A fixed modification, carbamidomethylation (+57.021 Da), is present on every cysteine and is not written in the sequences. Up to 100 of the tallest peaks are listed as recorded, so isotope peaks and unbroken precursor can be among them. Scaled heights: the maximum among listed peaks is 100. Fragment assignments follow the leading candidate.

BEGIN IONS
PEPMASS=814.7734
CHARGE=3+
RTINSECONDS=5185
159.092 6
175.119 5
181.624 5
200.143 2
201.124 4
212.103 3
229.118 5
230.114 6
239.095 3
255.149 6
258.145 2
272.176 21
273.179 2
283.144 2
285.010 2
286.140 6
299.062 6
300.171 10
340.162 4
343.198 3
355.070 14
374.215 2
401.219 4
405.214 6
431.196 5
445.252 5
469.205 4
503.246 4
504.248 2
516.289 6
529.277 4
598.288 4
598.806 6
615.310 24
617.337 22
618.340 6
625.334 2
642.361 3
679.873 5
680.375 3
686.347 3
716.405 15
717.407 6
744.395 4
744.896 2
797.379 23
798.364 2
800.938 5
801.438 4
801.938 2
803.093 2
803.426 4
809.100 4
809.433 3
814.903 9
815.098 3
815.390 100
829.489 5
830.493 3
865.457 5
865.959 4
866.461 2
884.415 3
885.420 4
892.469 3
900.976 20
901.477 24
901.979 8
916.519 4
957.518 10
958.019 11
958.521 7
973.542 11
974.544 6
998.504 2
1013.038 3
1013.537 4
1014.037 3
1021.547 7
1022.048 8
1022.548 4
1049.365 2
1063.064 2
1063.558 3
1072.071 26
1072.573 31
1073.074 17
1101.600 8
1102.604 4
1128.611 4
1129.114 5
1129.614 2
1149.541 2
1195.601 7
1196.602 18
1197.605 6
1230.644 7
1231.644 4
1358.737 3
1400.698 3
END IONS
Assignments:
mz,ion
175.119,y1 +R
374.215,y3 +AQ
445.252,y4 +A
516.289,y5 +A
617.337,y6 +T
716.405,y7 +V
829.489,y8 +L
916.519,y9 +S
973.542,y10 +G
1101.600,y11 +Q
1230.644,y12 +E
1358.737,y13 +K
679.873,y13^2
744.395,y14^2 +E
800.938,y15^2 +L
865.457,y16^2 +E
900.976,y17^2 +A
957.518,y18^2 +I
1021.547,y19^2 +Q
1072.071,y20^2 +T
1128.611,y21^2 +L
300.171,b2 +WL
401.219,b3 +T
529.277,b4 +Q
642.361,b5 +I
892.469,y17-NH3^2
1013.038,y19-NH3^2
1063.064,y20-H2O^2
1063.558,y20-NH3^2
625.334,b5-NH3
272.176,a2
809.100,precursor-NH3^3
201.124,int(SL)
212.103,int(TQ-H2O)
230.114,int(TQ)
258.145,int(EK)
343.198,int(LTQ)
159.092,imm W
273.179,a2 13C
618.340,y6 13C
680.375,y13^2 13C
717.407,y7 13C
744.896,y14^2 13C
801.438,y15^2 13C
801.938,y15^2 13C2
809.433,precursor-NH3^3 13C
830.493,y8 13C
865.959,y16^2 13C
866.461,y16^2 13C2
901.477,y17^2 13C
901.979,y17^2 13C2
958.019,y18^2 13C
958.521,y18^2 13C2
974.544,y10 13C
1013.537,y19-NH3^2 13C
1014.037,y19-NH3^2 13C2
1022.048,y19^2 13C
1022.548,y19^2 13C2
1072.573,y20^2 13C
1073.074,y20^2 13C2
1102.604,y11 13C
1129.114,y21^2 13C
1129.614,y21^2 13C2
1231.644,y12 13C
Best candidate: WLTQIAELEKEQGSLVTAAAQR, probability 0.99
Modifications: none; Chemical formula: C107H176N30O35; Calculated mass: 2441.2914 Da; Explained intensity: 59%; Cleavages seen: 20 of 21; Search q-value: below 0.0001; Stretches of unproven order: A20-Q21

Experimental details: This one is from Cricetulus griseus. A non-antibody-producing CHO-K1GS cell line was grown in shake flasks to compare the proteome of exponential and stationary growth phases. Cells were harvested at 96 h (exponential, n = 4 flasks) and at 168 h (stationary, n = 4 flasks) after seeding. Sample conditions: strain: CHO-K1GS (non-antibody producing); material: cell pellet; medium: CD FortiCHO with 4 mM L-glutamine; treatment: cycloheximide before harvest; dose: 100 µg/ml for 5 min; time: 96 h (exponential phase). Digestion enzyme: trypsin. For these measurements the instrument was Orbitrap Eclipse and fragmentation was done by HCD.